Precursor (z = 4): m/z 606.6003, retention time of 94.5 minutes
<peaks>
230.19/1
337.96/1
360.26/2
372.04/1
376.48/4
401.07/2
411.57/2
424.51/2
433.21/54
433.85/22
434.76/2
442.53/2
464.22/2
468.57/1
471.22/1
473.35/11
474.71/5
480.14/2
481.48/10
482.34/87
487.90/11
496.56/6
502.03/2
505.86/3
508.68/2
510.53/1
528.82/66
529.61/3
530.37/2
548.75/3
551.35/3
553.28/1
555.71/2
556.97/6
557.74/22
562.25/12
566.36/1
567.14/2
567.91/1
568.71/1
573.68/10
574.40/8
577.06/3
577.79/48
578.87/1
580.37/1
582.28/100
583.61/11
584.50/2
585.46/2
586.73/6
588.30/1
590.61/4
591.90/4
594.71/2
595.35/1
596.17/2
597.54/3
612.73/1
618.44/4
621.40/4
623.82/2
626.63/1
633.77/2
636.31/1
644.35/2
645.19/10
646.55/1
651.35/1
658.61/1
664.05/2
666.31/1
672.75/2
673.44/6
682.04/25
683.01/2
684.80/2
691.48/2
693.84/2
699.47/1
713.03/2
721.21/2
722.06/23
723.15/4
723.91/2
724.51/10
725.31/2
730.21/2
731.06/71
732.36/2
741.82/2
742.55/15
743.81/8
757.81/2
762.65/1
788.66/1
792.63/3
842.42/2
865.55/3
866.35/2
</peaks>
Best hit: [+229.1629]-VAIIRT[+79.9663]PPK[+229.1629]S[+79.9663]PATPK[+229.1629]
Certainty: 98%
Other candidates: -
Chemical formula: C96[13C]12H188N23[15N]3O31P2 | Error: -0.1 ppm | Bonds covered: 5 of 14 | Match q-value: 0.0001 | From protein: Microtubule-associated protein 2 (Map2, P20357) | Organism: Mus musculus | Precursor neutral mass: 2422.372 Da | Order not shown by the fragments: V1-T6, P7-S10, P11-A12
Fragment assignments: [(582.28, "prec-H3PO4++++"), (731.06, "y9++"), (528.82, "b10-H3PO4+++"), (433.21, "b6-H3PO4++"), (682.04, "y9-H3PO4++"), (722.06, "y9-H2O++"), (742.55, "y5"), (473.35, "y2"), (487.90, "y9+++"), (645.19, "y4 or b13-H2O+++"), (724.51, "y5-H2O"), (574.40, "y3"), (376.48, "y1"), (865.55, "b6-H3PO4"), (792.63, "b10-H3PO4++")]

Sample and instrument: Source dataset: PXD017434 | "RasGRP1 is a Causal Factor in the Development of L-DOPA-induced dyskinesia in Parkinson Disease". Sample: Mus musculus. Sample details: material: striatum; treatment: L-DOPA; extract: phosphopeptide enrichment (Fe-NTA). Digested with trypsin. Acquisition details: instrument Orbitrap Fusion, fragmentation CID. The fragment scans are low resolution (about ±0.5 m/z).